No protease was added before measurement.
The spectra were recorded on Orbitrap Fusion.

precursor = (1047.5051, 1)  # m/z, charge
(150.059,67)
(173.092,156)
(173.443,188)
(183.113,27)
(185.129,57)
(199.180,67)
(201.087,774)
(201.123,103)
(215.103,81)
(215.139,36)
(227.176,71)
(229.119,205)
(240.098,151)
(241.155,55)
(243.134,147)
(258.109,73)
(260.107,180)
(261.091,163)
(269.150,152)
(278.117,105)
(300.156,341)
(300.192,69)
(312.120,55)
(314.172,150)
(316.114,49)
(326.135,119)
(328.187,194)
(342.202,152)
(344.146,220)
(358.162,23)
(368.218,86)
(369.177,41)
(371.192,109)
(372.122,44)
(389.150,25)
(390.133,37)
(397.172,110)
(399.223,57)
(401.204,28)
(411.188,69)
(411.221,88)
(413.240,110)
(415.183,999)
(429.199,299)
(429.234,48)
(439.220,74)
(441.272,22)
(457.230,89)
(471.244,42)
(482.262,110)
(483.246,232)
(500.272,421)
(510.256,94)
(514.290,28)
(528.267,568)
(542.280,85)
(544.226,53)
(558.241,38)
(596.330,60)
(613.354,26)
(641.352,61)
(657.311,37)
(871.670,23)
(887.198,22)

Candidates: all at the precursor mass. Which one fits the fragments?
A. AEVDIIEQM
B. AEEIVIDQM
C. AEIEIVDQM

A, that is, AEVDIIEQM.

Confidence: 0.99
Labelled peaks: 150.059 (y1+); 173.092 (a2+); 201.087 (b2+); 260.107 (y2-H2O+); 278.117 (y2+); 300.156 (b3+); 326.135 (internal-EVD-H2O); 328.187 (internal-VDI); 342.202 (internal-DII); 344.146 (internal-EVD); 371.192 (internal-IEQ); 389.150 (y3-H2O+); 397.172 (b4-H2O+); 415.183 (b4+); 441.272 (internal-VDII); 457.230 (internal-EVDI); 471.244 (internal-DIIE); 500.272 (a5+); 510.256 (b5-H2O+); 528.267 (b5+); 613.354 (a6+); 641.352 (b6+)